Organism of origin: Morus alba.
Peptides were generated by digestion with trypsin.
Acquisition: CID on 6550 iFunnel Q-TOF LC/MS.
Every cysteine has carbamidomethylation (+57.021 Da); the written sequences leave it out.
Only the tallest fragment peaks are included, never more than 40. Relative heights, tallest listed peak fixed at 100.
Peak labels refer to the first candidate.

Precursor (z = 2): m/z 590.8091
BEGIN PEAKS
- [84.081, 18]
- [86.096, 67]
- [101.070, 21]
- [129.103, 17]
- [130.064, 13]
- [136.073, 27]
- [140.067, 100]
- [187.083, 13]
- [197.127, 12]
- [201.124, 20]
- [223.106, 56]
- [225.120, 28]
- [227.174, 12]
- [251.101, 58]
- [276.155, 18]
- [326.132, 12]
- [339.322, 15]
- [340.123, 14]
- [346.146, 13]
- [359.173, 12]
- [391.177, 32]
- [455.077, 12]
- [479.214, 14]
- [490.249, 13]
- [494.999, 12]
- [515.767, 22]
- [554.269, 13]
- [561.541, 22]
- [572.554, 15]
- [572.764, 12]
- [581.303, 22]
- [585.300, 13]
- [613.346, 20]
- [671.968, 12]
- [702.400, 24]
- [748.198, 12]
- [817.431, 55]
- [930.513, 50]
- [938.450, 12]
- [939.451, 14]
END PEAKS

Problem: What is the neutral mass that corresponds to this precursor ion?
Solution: With 1.00728 as the proton mass, (m/z − 1.00728) × 2 = 1179.604 Da.

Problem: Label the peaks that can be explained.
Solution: 84.08: imm(K-17) | 86.10: imm(L/I) | 129.10: y1-18 | 223.11: a2 | 251.10: b2 | 276.16: y2 | 391.18: y3 | 479.21: b4 | 490.25: y4 | 702.40: y6 | 817.43: y7 | 930.51: y8

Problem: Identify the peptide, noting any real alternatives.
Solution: SYLDLVVDEK
Match probability: 0.99